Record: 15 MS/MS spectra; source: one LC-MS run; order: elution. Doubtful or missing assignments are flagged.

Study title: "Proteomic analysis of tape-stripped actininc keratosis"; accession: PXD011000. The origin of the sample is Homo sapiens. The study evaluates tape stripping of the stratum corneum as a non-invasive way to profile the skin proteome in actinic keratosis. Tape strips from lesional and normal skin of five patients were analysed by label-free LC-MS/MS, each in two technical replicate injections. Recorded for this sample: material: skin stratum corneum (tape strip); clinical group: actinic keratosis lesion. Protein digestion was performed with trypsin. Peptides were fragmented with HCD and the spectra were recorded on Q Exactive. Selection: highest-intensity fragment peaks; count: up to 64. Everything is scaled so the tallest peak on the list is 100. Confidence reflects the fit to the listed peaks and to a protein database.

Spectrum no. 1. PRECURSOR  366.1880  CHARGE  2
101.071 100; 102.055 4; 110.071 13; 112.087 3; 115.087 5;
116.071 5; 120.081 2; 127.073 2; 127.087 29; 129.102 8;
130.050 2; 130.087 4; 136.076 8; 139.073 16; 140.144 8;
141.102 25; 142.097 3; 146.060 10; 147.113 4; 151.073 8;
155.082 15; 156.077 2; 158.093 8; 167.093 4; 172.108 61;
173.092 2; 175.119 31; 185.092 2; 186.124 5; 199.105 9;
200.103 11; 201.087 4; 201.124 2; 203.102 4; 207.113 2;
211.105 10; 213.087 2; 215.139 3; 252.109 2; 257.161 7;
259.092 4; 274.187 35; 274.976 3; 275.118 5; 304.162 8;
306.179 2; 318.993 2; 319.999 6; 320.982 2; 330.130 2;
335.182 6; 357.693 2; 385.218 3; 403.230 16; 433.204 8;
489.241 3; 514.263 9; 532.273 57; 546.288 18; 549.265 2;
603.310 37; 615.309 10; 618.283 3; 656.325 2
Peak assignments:
147.113  y_1 +K
433.204  y_4 +D(cam)GG
532.273  y_5 +V
603.310  y_6 +A
200.103  b_3 +GAA
129.102  y_1-18
130.087  y_1-17
186.124  y_2-18
514.263  y_5-18
101.071  a_2
172.108  a_3
Peptide call: GAAVD(cam)GGK
Reliability: weak, 50%
Close rivals: QASNSPK (very weak, 5%); other (weak, 45%)

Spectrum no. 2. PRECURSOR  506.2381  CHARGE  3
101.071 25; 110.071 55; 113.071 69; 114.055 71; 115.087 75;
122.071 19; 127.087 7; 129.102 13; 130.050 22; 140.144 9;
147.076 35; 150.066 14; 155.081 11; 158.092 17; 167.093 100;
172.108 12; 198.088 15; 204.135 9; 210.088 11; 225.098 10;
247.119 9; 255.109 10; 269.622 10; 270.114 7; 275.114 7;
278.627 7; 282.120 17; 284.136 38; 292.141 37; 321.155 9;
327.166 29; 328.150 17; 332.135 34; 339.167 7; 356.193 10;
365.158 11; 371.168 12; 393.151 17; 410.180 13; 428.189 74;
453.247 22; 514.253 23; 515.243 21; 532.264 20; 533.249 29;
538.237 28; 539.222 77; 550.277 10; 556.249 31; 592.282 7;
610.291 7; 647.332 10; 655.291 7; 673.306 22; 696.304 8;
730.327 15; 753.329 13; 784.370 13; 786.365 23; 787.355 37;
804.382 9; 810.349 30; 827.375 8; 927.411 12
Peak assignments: nothing assigned
Peptide call: unassigned

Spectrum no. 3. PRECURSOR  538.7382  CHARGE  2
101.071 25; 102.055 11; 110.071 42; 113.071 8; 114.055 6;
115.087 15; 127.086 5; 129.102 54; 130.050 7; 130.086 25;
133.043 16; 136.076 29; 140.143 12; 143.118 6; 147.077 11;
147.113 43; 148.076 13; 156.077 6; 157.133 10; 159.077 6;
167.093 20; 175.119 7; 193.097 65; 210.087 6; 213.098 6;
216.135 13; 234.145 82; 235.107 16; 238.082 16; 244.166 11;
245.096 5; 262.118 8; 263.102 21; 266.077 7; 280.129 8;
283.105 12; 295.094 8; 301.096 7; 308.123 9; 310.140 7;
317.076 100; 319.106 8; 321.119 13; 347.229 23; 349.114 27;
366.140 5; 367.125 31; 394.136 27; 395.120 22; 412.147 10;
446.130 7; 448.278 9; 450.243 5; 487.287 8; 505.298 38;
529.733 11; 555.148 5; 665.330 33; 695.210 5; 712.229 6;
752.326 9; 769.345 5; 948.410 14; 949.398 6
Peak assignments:
147.113  y_1 +K
234.145  y_2 +S
347.229  y_3 +L
448.278  y_4 +T
505.298  y_5 +G
665.330  y_6 +C(cam)
948.410  y_9 +D(-h2o)GE
283.105  b_3 +QD(-h2o)G
412.147  b_4 +E
129.102  y_1-18
130.086  y_1-17
216.135  y_2-18
487.287  y_5-18
266.077  b_3-17
394.136  b_4-18
395.120  b_4-17
555.148  b_5-17
101.071  a_1
529.733  precursor-18(2+)
301.096  internal-C(cam)GT-18
319.106  internal-C(cam)GT
102.055  immonium E
133.043  immonium C(cam)
Peptide call: QD(-h2o)GEC(cam)GTLSK
Reliability: strong, 85%
Close rivals: other (very weak, 15%)

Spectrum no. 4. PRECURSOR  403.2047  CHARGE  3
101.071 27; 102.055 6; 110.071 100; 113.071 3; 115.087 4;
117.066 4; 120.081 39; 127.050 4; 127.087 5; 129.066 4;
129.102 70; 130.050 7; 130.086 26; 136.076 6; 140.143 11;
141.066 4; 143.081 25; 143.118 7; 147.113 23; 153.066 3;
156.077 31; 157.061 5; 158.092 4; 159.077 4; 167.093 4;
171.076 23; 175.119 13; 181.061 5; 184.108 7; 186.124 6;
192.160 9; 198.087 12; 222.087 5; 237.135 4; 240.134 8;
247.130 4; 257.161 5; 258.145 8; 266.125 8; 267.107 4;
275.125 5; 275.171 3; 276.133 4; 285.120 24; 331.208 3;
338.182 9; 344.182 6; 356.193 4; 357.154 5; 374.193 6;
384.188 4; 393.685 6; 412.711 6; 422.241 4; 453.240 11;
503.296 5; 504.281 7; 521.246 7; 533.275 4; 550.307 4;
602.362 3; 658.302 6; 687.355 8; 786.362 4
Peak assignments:
147.113  y_1 +K
275.171  y_2 +Q
422.241  y_3 +F
687.355  y_5 +HQ
344.182  y_5(2+)
412.711  y_6(2+) +H
171.076  b_2 +(+26)-SG
285.120  b_3 +N
384.188  b_4 +V
521.246  b_5 +H
658.302  b_6 +H
786.362  b_7 +Q
393.685  b_7(2+)
129.102  y_1-18
130.086  y_1-17
257.161  y_2-18
258.145  y_2-17
533.275  y_4-17
153.066  b_2-18
267.107  b_3-18
143.081  a_2
356.193  a_4
237.135  internal-VH
247.130  internal-HH-28
266.125  internal-HQ
275.125  internal-HH
276.133  internal-QF
374.193  internal-VHH
101.071  immonium Q
110.071  immonium H
120.081  immonium F
Peptide call: (+26)-SGNVHHQFQK
Reliability: strong, 85%
Close rivals: other (very weak, 15%)

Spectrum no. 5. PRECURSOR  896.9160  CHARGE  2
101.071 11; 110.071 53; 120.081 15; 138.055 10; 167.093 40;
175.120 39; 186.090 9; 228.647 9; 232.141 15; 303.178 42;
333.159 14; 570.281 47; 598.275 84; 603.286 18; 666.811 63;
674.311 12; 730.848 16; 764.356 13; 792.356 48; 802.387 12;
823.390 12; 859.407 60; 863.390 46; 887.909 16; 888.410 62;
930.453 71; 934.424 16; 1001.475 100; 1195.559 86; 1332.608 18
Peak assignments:
175.120  y_1 +R
232.141  y_2 +G
303.178  y_3 +A
603.286  y_6 +GNE
674.311  y_7 +A
802.387  y_8 +Q
859.407  y_9 +G
930.453  y_10 +A
1001.475  y_11 +A
1195.559  y_12 +H(cam)
1332.608  y_13 +H
666.811  y_13(2+)
730.848  y_15(2+) +GA
823.390  y_17(2+) +GQ
333.159  b_3 +FGQ
598.275  b_6 +GAH
792.356  b_7 +H(cam)
863.390  b_8 +A
934.424  b_9 +A
570.281  a_6
764.356  a_7
887.909  precursor-18(2+)
888.410  precursor-17(2+)
186.090  internal-GQ
101.071  immonium Q
110.071  immonium H
120.081  immonium F
Peptide call: FGQGAHH(cam)AAGQAGNEAGR
Reliability: strong, 90%

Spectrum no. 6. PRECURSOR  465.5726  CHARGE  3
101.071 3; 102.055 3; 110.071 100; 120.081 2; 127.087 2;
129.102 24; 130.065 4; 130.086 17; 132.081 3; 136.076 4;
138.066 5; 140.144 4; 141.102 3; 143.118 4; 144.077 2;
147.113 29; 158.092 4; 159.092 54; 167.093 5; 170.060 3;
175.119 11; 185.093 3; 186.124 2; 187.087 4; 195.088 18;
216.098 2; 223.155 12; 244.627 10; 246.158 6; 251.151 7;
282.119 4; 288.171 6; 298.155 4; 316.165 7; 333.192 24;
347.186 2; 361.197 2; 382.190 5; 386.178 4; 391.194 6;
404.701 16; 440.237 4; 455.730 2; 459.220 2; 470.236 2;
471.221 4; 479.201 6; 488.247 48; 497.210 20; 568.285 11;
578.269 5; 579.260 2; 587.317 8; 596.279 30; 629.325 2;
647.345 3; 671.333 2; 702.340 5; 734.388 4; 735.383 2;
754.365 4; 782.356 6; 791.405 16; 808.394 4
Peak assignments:
175.119  y_1 +R
391.194  y_3 +SE
488.247  y_4 +P
244.627  y_4(2+)
587.317  y_5 +V
702.340  y_6 +D
382.190  y_9(3+) +QKE(cam)
629.325  y_10(2+) +I
251.151  b_2 +HI
347.186  b_5(2+) +QKE(cam)
808.394  b_6 +D
404.701  b_6(2+)
158.092  y_1-17
470.236  y_4-18
471.221  y_4-17
361.197  b_3-18
223.155  a_2
101.071  immonium Q
102.055  immonium E
110.071  immonium H
Peptide call: HIQKE(cam)DVPSER
Reliability: weak, 55%
Close rivals: HIQK(cam)EDVPSER (very weak, 20%); other (very weak, 25%)

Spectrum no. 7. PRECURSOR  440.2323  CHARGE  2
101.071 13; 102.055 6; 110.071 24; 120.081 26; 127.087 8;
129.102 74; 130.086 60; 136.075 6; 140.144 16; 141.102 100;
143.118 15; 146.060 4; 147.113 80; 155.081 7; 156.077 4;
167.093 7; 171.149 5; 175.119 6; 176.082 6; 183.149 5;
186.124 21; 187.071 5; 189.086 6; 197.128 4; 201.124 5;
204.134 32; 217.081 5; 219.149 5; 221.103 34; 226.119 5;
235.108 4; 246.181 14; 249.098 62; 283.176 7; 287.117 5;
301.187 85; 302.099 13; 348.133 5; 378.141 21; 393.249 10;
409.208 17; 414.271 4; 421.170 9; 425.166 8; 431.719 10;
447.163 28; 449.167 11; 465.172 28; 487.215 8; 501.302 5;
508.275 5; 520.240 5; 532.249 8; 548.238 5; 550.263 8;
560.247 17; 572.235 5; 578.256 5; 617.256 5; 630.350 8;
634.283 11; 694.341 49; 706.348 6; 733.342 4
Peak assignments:
147.113  y_1 +K
246.181  y_2 +V
393.249  y_3 +F
508.275  y_4 +D
694.341  y_6 +GE
186.124  b_1 +(cam)-K
487.215  b_4 +GED
634.283  b_5 +F
129.102  y_1-18
130.086  y_1-17
226.119  b_2-17
235.108  b_4-18(2+)
617.256  b_5-17
431.719  precursor-17(2+)
302.099  internal-GED
449.167  internal-GEDF
102.055  immonium E
120.081  immonium F
Peptide call: (cam)-KGEDFVK
Reliability: moderate, 65%
Close rivals: K(cam)GEDFVK (very weak, 5%); other (very weak, 30%)

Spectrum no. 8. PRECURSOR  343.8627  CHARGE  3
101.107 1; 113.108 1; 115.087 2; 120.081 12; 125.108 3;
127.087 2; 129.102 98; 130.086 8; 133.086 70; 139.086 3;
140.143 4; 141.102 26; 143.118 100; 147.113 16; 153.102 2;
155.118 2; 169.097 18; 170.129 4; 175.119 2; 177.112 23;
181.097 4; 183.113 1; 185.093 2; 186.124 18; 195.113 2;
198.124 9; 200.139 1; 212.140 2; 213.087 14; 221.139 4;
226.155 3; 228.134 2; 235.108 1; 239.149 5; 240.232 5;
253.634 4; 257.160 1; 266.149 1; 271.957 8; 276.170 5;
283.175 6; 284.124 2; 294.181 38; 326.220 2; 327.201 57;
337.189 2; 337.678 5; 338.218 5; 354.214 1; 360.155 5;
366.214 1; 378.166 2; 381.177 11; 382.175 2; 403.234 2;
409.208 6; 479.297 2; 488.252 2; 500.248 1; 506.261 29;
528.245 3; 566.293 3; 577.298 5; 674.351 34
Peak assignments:
147.113  y_1 +K
294.181  y_2 +F
409.208  y_3 +D
506.261  y_4 +P
253.634  y_4(2+)
577.298  y_5 +A
674.351  y_6 +P
337.678  y_6(2+)
228.134  b_2 +(cam)-IG
129.102  y_1-18
130.086  y_1-17
276.170  y_2-18
488.252  y_4-18
338.218  b_3-18
143.118  a_1
200.139  a_2
266.149  internal-PAP
283.175  internal-GKP
284.124  internal-APD
354.214  internal-GKPA
360.155  internal-PDF
381.177  internal-PAPD
528.245  internal-PAPDF
101.107  immonium K
120.081  immonium F
Peptide call: (cam)-IGKPAPDFK
Reliability: moderate, 70%
Close rivals: other (very weak, 30%)

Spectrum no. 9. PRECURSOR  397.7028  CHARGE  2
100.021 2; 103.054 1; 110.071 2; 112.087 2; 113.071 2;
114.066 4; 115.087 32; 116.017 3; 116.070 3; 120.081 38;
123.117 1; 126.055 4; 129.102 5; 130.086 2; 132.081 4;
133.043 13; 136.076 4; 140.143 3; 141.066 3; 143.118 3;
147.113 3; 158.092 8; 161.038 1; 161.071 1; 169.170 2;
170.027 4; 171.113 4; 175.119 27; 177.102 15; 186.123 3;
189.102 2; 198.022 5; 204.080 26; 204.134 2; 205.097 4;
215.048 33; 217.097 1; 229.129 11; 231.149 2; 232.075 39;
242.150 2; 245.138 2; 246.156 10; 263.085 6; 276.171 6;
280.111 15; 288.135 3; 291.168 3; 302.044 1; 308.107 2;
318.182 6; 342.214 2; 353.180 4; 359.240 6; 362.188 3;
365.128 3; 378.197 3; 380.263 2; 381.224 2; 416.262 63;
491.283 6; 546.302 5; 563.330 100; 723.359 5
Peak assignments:
175.119  y_1 +R
246.156  y_2 +A
359.240  y_3 +L
416.262  y_4 +G
563.330  y_5 +F
723.359  y_6 +C(cam)
362.188  y_6(2+)
232.075  b_2 +AC(cam)
158.092  y_1-17
229.129  y_2-17
342.214  y_3-17
546.302  y_5-17
204.080  a_2
143.118  internal-GL-28
171.113  internal-GL
177.102  internal-FG-28
205.097  internal-FG
242.150  internal-GLA
280.111  internal-C(cam)F-28
308.107  internal-C(cam)F
318.182  internal-FGL
365.128  internal-C(cam)FG
112.087  immonium R-17
120.081  immonium F
133.043  immonium C(cam)
Peptide call: AC(cam)FGLAR
Reliability: very strong, 99%

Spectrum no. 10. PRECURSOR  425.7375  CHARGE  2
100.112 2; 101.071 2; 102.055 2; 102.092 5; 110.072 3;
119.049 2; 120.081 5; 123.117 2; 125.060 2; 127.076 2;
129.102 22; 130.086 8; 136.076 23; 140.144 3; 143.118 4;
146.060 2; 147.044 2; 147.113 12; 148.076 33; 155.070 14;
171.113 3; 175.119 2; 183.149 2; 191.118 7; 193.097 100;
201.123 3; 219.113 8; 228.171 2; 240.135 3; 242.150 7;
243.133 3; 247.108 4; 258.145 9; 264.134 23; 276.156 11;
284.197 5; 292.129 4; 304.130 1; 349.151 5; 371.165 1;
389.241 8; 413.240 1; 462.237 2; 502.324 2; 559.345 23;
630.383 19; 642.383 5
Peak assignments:
147.113  y_1 +K
276.156  y_2 +E
389.241  y_3 +L
502.324  y_4 +L
559.345  y_5 +G
630.383  y_6 +A
292.129  b_2 +(cam)-YA
349.151  b_3 +G
462.237  b_4 +L
129.102  y_1-18
130.086  y_1-17
258.145  y_2-18
193.097  a_1
264.134  a_2
143.118  internal-GL-28
171.113  internal-GL
242.150  internal-AGL
243.133  internal-LE
284.197  internal-GLL
413.240  internal-GLLE
102.055  immonium E
136.076  immonium Y
Peptide call: (cam)-YAGLLEK
Reliability: strong, 85%
Close rivals: other (very weak, 15%)

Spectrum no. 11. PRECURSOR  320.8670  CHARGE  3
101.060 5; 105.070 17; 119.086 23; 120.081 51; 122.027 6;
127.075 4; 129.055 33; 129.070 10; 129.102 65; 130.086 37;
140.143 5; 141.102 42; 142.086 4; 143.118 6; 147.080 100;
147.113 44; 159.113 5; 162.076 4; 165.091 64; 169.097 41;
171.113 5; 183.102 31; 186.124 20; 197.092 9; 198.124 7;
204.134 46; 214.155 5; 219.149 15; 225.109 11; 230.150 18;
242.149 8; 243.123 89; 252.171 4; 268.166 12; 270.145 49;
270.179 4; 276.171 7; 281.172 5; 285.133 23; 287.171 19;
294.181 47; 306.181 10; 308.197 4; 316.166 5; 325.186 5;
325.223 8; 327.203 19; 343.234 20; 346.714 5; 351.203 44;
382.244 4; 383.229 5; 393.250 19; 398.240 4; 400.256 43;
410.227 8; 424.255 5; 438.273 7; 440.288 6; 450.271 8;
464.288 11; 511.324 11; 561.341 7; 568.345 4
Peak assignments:
147.113  y_1 +K
294.181  y_2 +F
393.250  y_3 +V
464.288  y_4 +A
561.341  y_5 +P
281.172  y_5(2+)
287.171  b_2 +(cam)-TK
400.256  b_3 +I
568.345  b_5 +PA
129.102  y_1-18
130.086  y_1-17
276.171  y_2-18
270.145  b_2-17
382.244  b_3-18
383.229  b_3-17
268.166  internal-PAV
120.081  immonium F
Peptide call: (cam)-TKIPAVFK
Reliability: weak, 55%
Close rivals: TK(cam)IPAVFK (very weak, 20%); other (very weak, 25%)

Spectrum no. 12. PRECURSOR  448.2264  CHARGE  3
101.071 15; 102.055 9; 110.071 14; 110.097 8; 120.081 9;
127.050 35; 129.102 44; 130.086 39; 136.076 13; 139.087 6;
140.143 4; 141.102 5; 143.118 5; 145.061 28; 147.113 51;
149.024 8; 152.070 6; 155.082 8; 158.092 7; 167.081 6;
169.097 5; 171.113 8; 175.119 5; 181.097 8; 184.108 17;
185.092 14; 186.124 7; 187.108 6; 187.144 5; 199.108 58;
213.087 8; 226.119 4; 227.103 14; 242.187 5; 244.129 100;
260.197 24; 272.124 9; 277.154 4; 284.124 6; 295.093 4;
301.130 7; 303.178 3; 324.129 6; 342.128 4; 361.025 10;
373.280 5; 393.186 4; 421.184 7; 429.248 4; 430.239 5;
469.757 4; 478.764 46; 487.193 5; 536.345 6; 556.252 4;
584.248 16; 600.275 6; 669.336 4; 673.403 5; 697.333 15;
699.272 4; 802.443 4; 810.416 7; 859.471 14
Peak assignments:
147.113  y_1 +K
260.197  y_2 +L
373.280  y_3 +I
187.144  y_3(2+)
536.345  y_4 +Y
673.403  y_5 +H
802.443  y_6 +E
859.471  y_7 +G
430.239  y_7(2+)
478.764  y_8(2+) +P
272.124  b_2 +(cam)-DV
129.102  y_1-18
130.086  y_1-17
242.187  y_2-18
469.757  y_8-18(2+)
145.061  a_1
244.129  a_2
155.082  internal-PG
185.092  internal-DP-28
213.087  internal-DP
277.154  internal-YI
284.124  internal-PGE
301.130  internal-HY
324.129  internal-GEH
421.184  internal-PGEH
487.193  internal-GEHY
584.248  internal-PGEHY
697.333  internal-PGEHYI
102.055  immonium E
110.071  immonium H
136.076  immonium Y
Peptide call: (cam)-DVDPGEHYILK
Reliability: moderate, 65%
Close rivals: D(cam)VDPGEHYILK (very weak, 5%); other (very weak, 30%)

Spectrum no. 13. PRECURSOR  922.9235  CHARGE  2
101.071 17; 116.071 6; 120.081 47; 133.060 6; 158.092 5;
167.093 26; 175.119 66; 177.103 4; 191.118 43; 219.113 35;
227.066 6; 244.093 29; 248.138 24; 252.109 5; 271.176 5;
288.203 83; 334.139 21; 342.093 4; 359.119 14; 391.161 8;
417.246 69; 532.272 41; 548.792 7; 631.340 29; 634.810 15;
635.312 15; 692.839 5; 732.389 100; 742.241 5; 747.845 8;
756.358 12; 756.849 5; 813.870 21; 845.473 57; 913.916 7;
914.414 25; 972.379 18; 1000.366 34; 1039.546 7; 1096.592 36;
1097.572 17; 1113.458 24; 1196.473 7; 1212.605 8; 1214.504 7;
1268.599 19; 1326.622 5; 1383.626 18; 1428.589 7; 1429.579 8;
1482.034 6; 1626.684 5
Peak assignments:
175.119  y_1 +R
288.203  y_2 +L
417.246  y_3 +E
532.272  y_4 +D
631.340  y_5 +V
732.389  y_6 +T
845.473  y_7 +I
1039.546  y_8 +H(cam)
548.792  y_9(2+) +G
634.810  y_11(2+) +GD
756.358  y_13(2+) +QD
813.870  y_14(2+) +D
219.113  b_2 +AF
334.139  b_3 +D
1000.366  b_9
1113.458  b_10 +I
1214.504  b_11 +T
1428.589  b_13 +VD
158.092  y_1-17
271.176  y_2-17
747.845  y_13-17(2+)
191.118  a_2
972.379  a_9
913.916  precursor-18(2+)
914.414  precursor-17(2+)
244.093  internal-DQ
252.109  internal-GH(cam)
359.119  internal-DQD
391.161  internal-FDQ
101.071  immonium Q
120.081  immonium F
635.312  y_11(2+) 13C
Peptide call: AFDQDGDGH(cam)ITVDELR
Reliability: moderate, 75%
Close rivals: other (very weak, 25%)

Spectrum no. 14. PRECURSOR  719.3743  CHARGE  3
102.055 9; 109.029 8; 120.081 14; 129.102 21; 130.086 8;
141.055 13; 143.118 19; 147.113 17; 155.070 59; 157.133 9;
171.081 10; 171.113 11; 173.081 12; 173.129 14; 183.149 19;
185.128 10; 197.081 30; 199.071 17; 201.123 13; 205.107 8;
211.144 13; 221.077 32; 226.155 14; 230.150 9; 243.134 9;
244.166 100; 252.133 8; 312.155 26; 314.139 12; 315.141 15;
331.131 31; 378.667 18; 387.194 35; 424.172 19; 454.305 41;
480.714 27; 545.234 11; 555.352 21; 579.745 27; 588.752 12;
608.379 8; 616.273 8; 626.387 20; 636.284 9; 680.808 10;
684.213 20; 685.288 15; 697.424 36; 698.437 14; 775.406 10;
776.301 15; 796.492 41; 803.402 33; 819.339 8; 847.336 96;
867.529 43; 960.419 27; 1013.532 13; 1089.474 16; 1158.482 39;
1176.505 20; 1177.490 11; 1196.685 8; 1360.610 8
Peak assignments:
147.113  y_1 +K
244.166  y_2 +P
454.305  y_4 +PI
555.352  y_5 +T
626.387  y_6 +A
697.424  y_7 +A
796.492  y_8 +V
867.529  y_9 +A
1196.685  y_12 +ESI
616.273  b_5
776.301  b_6 +C(cam)
847.336  b_7 +A
424.172  b_7(2+)
960.419  b_8 +I
480.714  b_8(2+)
545.234  b_9(2+) +E
1176.505  b_10 +S
588.752  b_10(2+)
1360.610  b_12 +IA
680.808  b_12(2+)
129.102  y_1-18
130.086  y_1-17
226.155  y_2-18
608.379  y_6-18
1158.482  b_10-18
579.745  b_10-18(2+)
636.284  b_11-18(2+)
819.339  a_7
143.118  internal-AV-28
157.133  internal-AI-28
171.113  internal-AV
173.129  internal-SI-28
183.149  internal-PI-28
185.128  internal-AI
201.123  internal-SI
211.144  internal-PI
243.134  internal-IE
102.055  immonium E
Peptide call: RGTDE(cam)C(cam)AIESIAVAATPIPK
Reliability: very weak, 30%
Close rivals: (cam)-RGTDEC(cam)AIESIAVAATPIPK (very weak, 20%); RGTD(cam)EC(cam)AIESIAVAATPIPK (very weak, 10%); other (weak, 40%)

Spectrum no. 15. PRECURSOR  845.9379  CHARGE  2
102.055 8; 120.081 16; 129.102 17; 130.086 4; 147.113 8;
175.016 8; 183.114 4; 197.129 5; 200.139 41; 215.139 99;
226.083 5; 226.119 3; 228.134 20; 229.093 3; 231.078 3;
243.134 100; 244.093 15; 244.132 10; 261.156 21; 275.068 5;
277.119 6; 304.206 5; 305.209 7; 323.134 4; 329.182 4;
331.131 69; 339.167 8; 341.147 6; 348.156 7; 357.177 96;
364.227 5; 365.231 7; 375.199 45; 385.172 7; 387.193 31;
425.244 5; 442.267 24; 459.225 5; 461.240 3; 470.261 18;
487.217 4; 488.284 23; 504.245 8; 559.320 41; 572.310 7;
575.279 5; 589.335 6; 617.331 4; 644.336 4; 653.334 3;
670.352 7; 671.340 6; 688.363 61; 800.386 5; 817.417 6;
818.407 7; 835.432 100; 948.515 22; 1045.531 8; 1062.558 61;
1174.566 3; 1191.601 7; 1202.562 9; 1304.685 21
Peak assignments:
147.113  y_1 +K
617.331  y_5
244.093  b_2 +(cam)-GE
357.177  b_3 +I
504.245  b_4 +F
129.102  y_1-18
130.086  y_1-17
487.217  y_4-17
800.386  y_7-17
226.083  b_2-18
339.167  b_3-18
329.182  a_3
102.055  immonium E
120.081  immonium F
Peptide call: (cam)-GEIFELKAELNNEK
Reliability: very weak, 20%
Close rivals: GE(cam)IFELKAELNNEK (very weak, 10%); other (moderate, 70%)